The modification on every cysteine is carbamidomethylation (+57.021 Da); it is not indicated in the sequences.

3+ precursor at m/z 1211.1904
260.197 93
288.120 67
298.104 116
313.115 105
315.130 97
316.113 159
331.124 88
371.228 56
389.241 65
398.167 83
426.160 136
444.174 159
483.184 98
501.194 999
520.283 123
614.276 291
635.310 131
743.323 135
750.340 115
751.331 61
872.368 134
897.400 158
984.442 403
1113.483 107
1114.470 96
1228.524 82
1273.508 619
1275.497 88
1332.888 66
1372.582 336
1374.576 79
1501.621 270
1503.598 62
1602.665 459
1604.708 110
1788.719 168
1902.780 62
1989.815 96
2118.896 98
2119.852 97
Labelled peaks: 260.197 y2, 389.241 y3, 520.283 y4, 635.310 y5, 750.340 y6, 897.400 y7, 984.442 y8, 1113.483 y9, 1273.508 y10, 1372.582 y11, 1501.621 y12, 1602.665 y13, 1788.719 y14, 1902.780 y15, 1989.815 y16, 2118.896 y17, 316.113 b3, 444.174 b4, 501.194 b5, 614.276 b6, 743.323 b7, 872.368 b8, 1228.524 b11, 371.228 y3-H2O, 298.104 b3-H2O, 426.160 b4-H2O, 483.184 b5-H2O, 288.120 a3, 313.115 int(DSQ-H2O), 315.130 int(NEA), 331.124 int(DSQ)
Leading candidate: [Acetyl]-ADSQGLEEINEATIESNWTEVCESFDDMELK (very strong, 99%)
Modified residues: acetylation on the N-terminus
Formula: C152H231N37O62S2
Monoisotopic mass: 3630.5502 Da
Precursor mass error: -0.2 ppm
Matched intensity: 89%
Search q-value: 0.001
Measured neutral mass: 3630.549 Da

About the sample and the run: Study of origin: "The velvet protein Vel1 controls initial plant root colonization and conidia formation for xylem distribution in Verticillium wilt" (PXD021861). The sample material stems from Verticillium dahliae JR2. Sample conditions: strain: JR2; material: mycelium; medium: potato dextrose medium; time: 72 h growth; extract: GFP-Trap affinity pull-down. The peptides come from proteins digested with trypsin. The peptides were measured on Q Exactive HF. Peaks come from MaxQuant's processed lists, in which most multiply charged fragments are given as 1+.